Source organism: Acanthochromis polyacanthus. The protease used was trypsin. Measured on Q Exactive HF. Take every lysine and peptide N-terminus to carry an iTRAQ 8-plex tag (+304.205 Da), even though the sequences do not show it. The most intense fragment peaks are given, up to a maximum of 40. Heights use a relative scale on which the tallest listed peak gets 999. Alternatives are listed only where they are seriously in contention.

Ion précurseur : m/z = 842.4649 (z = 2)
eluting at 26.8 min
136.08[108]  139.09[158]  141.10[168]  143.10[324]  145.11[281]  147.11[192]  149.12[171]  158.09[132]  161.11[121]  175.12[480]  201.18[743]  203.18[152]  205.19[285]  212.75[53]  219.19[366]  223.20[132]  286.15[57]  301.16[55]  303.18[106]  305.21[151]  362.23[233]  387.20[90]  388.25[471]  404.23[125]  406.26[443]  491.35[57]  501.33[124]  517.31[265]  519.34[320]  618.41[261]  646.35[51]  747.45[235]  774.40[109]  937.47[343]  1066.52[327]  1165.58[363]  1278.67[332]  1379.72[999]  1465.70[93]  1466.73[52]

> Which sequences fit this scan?
#1 TLVEYQELTGAR - firm, 99%

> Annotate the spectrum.
136.08  Imm-Y
158.09  y1-NH3
175.12  y1
286.15  y3-NH3
303.18  y3
305.21  tag ion
387.20  y4-NH3
404.23  y4
406.26  b1
491.35  a2
501.33  b2-H2O
517.31  y5
519.34  b2
618.41  b3
646.35  y6
747.45  b4
774.40  y7
937.47  y8
1066.52  y9
1165.58  y10
1278.67  y11

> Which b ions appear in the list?
b1, b2, b3 and b4.

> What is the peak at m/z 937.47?
At m/z 937.47: y8, corresponding to the last 8 residues (YQELTGAR), charge 1+.

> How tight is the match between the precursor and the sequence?
The theoretical value, m/z 842.4646, yields a relative error of +0.4 ppm.

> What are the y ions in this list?
y1, y3, y4, y5, y6, y7, y8, y9, y10 and y11.